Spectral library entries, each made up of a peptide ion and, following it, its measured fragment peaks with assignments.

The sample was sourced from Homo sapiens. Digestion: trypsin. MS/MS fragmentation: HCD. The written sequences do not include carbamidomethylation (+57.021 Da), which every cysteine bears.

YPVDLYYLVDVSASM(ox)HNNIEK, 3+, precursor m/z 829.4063
	(136.078,1.00) Y immonium
	(312.159,0.77) PVD internal
	(1146.544,0.73) y10+
	(261.126,0.68) b2+
	(975.583,0.52)
	(233.132,0.51) a2+
	(475.226,0.45) b4+
	(169.136,0.44) PV-CO internal
	(754.395,0.42) y6+
	(751.379,0.39) b6+
	(914.438,0.38) b7+
	(988.468,0.37) y8+
	(1059.506,0.35) y9+
	(1241.635,0.35) b10+
	(199.183,0.33)
	(1360.636,0.33) y12+
	(588.313,0.32) b5+
	(649.378,0.32)
	(328.191,0.31) VDL internal
	(392.186,0.31) DLY internal
	(258.148,0.29) y2-H2O+
	(360.195,0.29) b3+
	(276.159,0.27) y2+
	(767.407,0.27)
	(1082.550,0.25)
	(555.250,0.17) DLYY internal
	(147.115,0.17) y1+
	(425.245,0.16) PVDL internal
	(440.225,0.15) LYY internal
	(924.467,0.15) y8-CH4SO+
	(560.311,0.14)
	(197.131,0.14) PV internal
	(129.104,0.14) y1-H2O+
	(1431.785,0.14)
	(1245.612,0.13) y11+
	(332.197,0.13) a3+
	(1027.537,0.13) b8+
	(397.249,0.13)
	(327.139,0.12) YY internal
	(762.470,0.12)
	(315.171,0.12)
	(1083.540,0.11)
	(1296.630,0.11) y12-CH4SO+
	(502.305,0.10)
	(1460.724,0.10)
	(570.296,0.10) b5-H2O+
	(617.330,0.10) y5+
	(668.338,0.10)
	(867.432,0.10)
	(981.502,0.10)
	(204.137,0.10)
	(215.105,0.10) VD internal
	(130.088,0.10) y1-NH3+
	(864.454,0.09)
	(299.142,0.09) YY-CO internal
	(869.440,0.09)
	(458.208,0.09)
	(724.396,0.09)
	(666.356,0.09)
	(187.110,0.09) VS internal
	(887.435,0.09)
	(491.253,0.09)
	(431.269,0.08)
	(451.527,0.08)
	(457.213,0.07) b4-H2O+
	(314.185,0.07)
	(229.119,0.06)
	(227.180,0.06)
	(185.167,0.06)
	(202.567,0.05)
	(190.211,0.05)
	(174.253,0.05)
	(178.631,0.05)
	(119.051,0.04)
	(112.863,0.04)
	(140.012,0.04)
Posterior probability: 0.95
Other contenders: PYVDLYYLVDVSASM(ox)HNNIEK (0.05)

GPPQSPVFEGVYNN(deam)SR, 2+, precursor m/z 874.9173
	(262.152,1.00) y2+
	(127.087,0.93) a2+
	(155.082,0.46) b2+
	(129.103,0.38)
	(136.076,0.36) Y immonium
	(175.119,0.33) y1+
	(110.072,0.20)
	(1283.607,0.20) y11+ M+1
	(120.081,0.19) F immonium
	(323.172,0.17) PPQ internal
	(226.120,0.17) PQ internal
	(115.087,0.16)
	(1282.610,0.15) y11+
	(212.140,0.14)
	(195.114,0.13) PP internal
	(252.135,0.09) b3+
	(169.134,0.09) PV-CO internal
	(810.374,0.09) y7+
	(1595.747,0.09)
	(313.151,0.08) PQS internal
	(1546.870,0.07)
	(147.114,0.07)
	(101.072,0.07) Q immonium
	(158.093,0.07) y1-NH3+
	(377.176,0.07) y3+
	(380.195,0.07) b4+
	(1095.647,0.07)
	(467.226,0.07) b5+
	(811.411,0.06)
	(212.103,0.06)
	(102.056,0.06) E immonium
	(197.128,0.06) PV internal
	(654.281,0.05) y5+
	(141.103,0.05)
	(773.948,0.05)
	(183.112,0.05)
	(201.085,0.05)
	(198.087,0.05)
	(232.142,0.05)
	(240.098,0.05)
	(201.123,0.05)
	(289.097,0.05)
	(199.107,0.05)
	(491.228,0.05)
	(138.055,0.05)
	(133.043,0.05)
	(221.128,0.05)
	(213.086,0.05)
	(911.459,0.05)
	(240.137,0.04)
	(171.077,0.04)
	(670.080,0.04)
	(126.056,0.04)
	(167.080,0.04)
	(353.866,0.04)
	(260.105,0.04)
	(498.264,0.04)
	(647.984,0.04)
	(116.071,0.04)
	(435.970,0.04)
	(304.130,0.04)
	(130.086,0.04)
	(199.181,0.04)
	(316.875,0.04)
	(179.633,0.04)
	(152.056,0.04)
	(127.750,0.03)
	(178.064,0.03)
	(109.271,0.03)
	(183.007,0.03)
Posterior probability: 0.99

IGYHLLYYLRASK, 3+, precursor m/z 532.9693
	(900.495,1.00) y7+
	(136.076,0.89) Y immonium
	(120.081,0.85)
	(1013.580,0.83) y8+
	(110.072,0.80) H immonium
	(742.408,0.75) y12++
	(737.433,0.66) y6+
	(358.151,0.54) GYH internal
	(584.320,0.49) b5+
	(471.233,0.46) b4+
	(632.367,0.45) y10++
	(820.431,0.44)
	(129.103,0.43) y1-H2O+
	(1126.664,0.41) y9+
	(470.262,0.40)
	(574.368,0.37) y5+
	(421.912,0.35) y10+++
	(495.274,0.35) y12+++
	(732.394,0.30)
	(882.493,0.30) y7-H2O+
	(147.113,0.29) y1+
	(251.150,0.28) HL internal
	(735.395,0.27)
	(267.149,0.27)
	(461.286,0.24) y4+
	(819.429,0.23)
	(130.087,0.21) y1-NH3+
	(563.836,0.20) y9++
	(443.239,0.20) a4+
	(714.399,0.19)
	(340.141,0.19)
	(692.329,0.19)
	(301.129,0.18) YH internal
	(633.317,0.18)
	(334.153,0.18)
	(223.156,0.17) HL-CO internal
	(175.087,0.17)
	(697.408,0.17) b6+
	(885.483,0.16)
	(556.321,0.16)
	(173.129,0.16)
	(919.499,0.16)
	(476.267,0.16) y11+++
	(545.331,0.16)
	(507.293,0.15) y8++
	(306.161,0.15)
	(747.381,0.15)
	(772.401,0.14)
	(260.196,0.14)
	(171.113,0.13) b2+
	(996.569,0.13)
	(557.346,0.12) y5-NH3+
	(805.412,0.12)
	(709.414,0.12)
	(920.448,0.12)
	(414.215,0.11) YHL internal
	(684.394,0.11)
	(860.471,0.11) b7+
	(450.751,0.11) y7++
	(527.626,0.11)
	(998.565,0.11)
	(609.343,0.11)
	(527.299,0.11) precursor-NH3+++
	(226.119,0.11)
	(199.181,0.10)
	(713.899,0.10) y11++
	(720.405,0.10) y6-NH3+
	(726.398,0.10) b12++ M+1
	(157.134,0.10)
	(725.895,0.10) b12++
	(369.220,0.10) y6++
	(883.477,0.10) y7-NH3+
	(953.537,0.10)
	(201.124,0.10)
	(390.198,0.10)
	(335.204,0.09)
	(185.129,0.09)
	(1023.535,0.09) b8+
	(277.119,0.09)
	(346.226,0.09)
	(183.150,0.09)
	(577.305,0.08)
	(641.824,0.08)
	(725.404,0.08)
	(275.172,0.08)
	(335.711,0.08)
	(159.092,0.07)
	(867.473,0.07)
	(926.479,0.07)
	(734.902,0.07)
	(519.298,0.07)
	(242.078,0.07)
	(273.136,0.07) YH-CO internal
	(918.487,0.07)
	(1040.571,0.07)
	(1039.551,0.07)
	(797.441,0.07)
	(143.119,0.07) a2+
	(446.274,0.07)
	(724.888,0.07)
Posterior probability: 0.99